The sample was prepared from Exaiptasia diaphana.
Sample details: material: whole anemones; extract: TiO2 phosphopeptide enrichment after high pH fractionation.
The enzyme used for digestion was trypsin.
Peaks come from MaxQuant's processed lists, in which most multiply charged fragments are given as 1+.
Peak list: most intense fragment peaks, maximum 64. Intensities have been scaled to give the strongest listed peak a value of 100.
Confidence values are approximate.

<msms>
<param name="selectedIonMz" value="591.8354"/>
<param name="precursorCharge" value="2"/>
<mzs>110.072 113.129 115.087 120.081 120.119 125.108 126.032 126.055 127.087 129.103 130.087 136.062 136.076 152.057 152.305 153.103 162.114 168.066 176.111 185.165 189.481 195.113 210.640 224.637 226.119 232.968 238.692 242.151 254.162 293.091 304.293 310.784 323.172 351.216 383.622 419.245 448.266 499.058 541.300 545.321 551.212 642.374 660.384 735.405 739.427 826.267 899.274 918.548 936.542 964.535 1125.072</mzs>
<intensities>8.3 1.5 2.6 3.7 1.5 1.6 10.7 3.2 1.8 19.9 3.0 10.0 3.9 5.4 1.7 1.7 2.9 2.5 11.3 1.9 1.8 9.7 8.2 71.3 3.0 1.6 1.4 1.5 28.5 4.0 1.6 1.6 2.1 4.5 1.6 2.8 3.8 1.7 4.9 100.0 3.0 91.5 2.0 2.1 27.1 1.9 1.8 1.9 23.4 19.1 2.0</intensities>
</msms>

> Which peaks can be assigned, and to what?
541.300 y5, 735.405 y7 +PP, 254.162 b2 +RP, 351.216 b3 +P, 448.266 b4 +P, 545.321 b5 +P, 642.374 b6 +P, 739.427 b7 +P, 964.535 b9 +PQ, 936.542 a9, 195.113 int PP, 226.119 int PQ, 242.151 int QL, 323.172 int PPQ

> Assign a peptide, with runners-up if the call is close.
#1 RPPPPPPPQLS (confident, 99%)

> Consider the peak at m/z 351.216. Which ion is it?
The m/z 351.216 peak is b3, meaning the first 3 residues (RPP), charge 1+.

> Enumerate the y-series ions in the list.
y5 and y7.

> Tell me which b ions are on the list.
b2, b3, b4, b5, b6, b7 and b9.

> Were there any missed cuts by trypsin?
Zero missed sites.